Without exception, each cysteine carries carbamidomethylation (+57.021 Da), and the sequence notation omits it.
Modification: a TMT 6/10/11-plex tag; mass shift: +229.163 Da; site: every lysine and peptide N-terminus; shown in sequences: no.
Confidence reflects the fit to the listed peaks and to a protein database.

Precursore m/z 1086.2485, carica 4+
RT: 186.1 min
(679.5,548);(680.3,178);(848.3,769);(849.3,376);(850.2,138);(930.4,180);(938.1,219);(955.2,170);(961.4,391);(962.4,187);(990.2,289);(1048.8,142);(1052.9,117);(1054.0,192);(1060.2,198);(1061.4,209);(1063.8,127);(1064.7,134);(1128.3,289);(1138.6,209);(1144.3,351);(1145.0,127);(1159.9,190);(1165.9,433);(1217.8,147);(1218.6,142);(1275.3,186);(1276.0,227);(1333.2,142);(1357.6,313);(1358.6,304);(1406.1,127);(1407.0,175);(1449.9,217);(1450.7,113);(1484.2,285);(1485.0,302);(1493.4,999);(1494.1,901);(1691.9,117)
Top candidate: DPSVDITQDLVDESEEERFDDM[+15.9949]SSPGLELPSCELSR, probability 90%
Theoretical neutral mass: 4340.9627 Da | Precursor mass error: +0.5 ppm | Bond coverage: 8 of 35 | Protein: Serine/threonine-protein phosphatase 4 regulatory subunit 3A (PPP4R3A, Q6IN85) | Position in protein: 104-139 | Observed mass: 4340.965 Da | Order not shown by the fragments: D1-R18, D21-M22, P25-E28, P30-R36
Marked peaks:
(679.5,548) (y12++);(680.3,178) (unassigned);(848.3,769) (y7+);(849.3,376) (y7+ isotope);(850.2,138) (unassigned);(930.4,180) (unassigned);(938.1,219) (unassigned);(955.2,170) (y17++);(961.4,391) (y8+);(962.4,187) (y8+ isotope);(990.2,289) (unassigned);(1048.8,142) (unassigned);(1052.9,117) (unassigned);(1054.0,192) (unassigned);(1060.2,198) (unassigned);(1061.4,209) (unassigned);(1063.8,127) (unassigned);(1064.7,134) (unassigned);(1128.3,289) (unassigned);(1138.6,209) (unassigned);(1144.3,351) (b18++);(1145.0,127) (unassigned);(1159.9,190) (unassigned);(1165.9,433) (unassigned);(1217.8,147) (b19++);(1218.6,142) (unassigned);(1275.3,186) (b20++);(1276.0,227) (unassigned);(1333.2,142) (unassigned);(1357.6,313) (y12+);(1358.6,304) (y12+ isotope);(1406.1,127) (b22++);(1407.0,175) (unassigned);(1449.9,217) (b23++);(1450.7,113) (unassigned);(1484.2,285) (b24-H2O++);(1485.0,302) (unassigned);(1493.4,999) (b24++);(1494.1,901) (unassigned);(1691.9,117) (unassigned)

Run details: Sample origin: Homo sapiens. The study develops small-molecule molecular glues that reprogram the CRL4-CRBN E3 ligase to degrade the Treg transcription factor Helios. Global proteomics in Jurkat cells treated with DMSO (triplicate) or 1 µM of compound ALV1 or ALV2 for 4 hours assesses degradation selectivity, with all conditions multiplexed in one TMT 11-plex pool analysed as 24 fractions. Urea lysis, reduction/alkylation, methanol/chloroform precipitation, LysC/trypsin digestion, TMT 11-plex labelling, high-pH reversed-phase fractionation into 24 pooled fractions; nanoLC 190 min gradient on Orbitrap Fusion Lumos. Sample details: run type: fraction series; strain: Jurkat; material: cells; health: T-cell acute lymphoblastic leukemia cell line; time: 4 hours; tmt channels: vehicle (DMSO) x3, ALV1 1 µM, ALV2 1 µM; fraction: 4. Proteins were digested with trypsin. The instrument was Orbitrap Fusion Lumos, and the fragmentation method was CID. Expect fragment mass errors of up to 0.5 m/z.